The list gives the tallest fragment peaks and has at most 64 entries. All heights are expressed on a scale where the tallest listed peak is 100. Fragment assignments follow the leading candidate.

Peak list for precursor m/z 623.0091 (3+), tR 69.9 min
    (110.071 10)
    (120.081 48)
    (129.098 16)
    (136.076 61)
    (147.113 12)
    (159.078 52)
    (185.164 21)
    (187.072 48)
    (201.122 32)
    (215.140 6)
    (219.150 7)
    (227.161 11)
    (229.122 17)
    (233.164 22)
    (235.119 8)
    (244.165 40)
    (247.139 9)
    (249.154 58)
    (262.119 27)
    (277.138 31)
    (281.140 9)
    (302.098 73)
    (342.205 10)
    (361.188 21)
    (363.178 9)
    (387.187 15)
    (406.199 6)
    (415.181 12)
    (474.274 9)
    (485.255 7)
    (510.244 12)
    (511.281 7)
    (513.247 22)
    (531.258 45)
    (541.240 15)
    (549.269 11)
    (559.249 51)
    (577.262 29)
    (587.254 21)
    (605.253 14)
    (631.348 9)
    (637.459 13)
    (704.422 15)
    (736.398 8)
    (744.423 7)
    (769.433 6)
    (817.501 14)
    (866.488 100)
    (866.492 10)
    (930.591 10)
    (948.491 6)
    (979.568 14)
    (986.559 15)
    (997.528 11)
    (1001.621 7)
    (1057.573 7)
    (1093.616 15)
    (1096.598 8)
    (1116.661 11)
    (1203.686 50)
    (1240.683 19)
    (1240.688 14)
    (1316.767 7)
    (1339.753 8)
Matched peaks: y(1) +K at 147.113; y(2) +P at 244.165; y(6) at 769.433; y(7) +P at 866.488; y(8) +I at 979.568; y(9) +N at 1093.616; y(10) +F at 1240.683; y(11) +V at 1339.753; b(2) +DA at 187.072; b(3) +D at 302.098; b(4) +I at 415.181; a(2) at 159.078; a(4) at 387.187; internal DIL at 342.205; internal VFN at 361.188; internal PHQ at 363.178; internal LVFN at 474.274; internal PHQF at 510.244; immonium H at 110.071; immonium F at 120.081
Shortlist:
- DADILVFNIPHQFLPK (very high, 99%)
Mods: none; Chemical formula: C89H135N21O23; Precursor mass error: +0.8 ppm; Explained intensity: 40%; Cleavages seen: 11 of 15; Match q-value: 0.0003; Measured neutral mass: 1866.005 Da; Residues the ladder does not order: D1-A2, H11-L14

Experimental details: Protease: trypsin.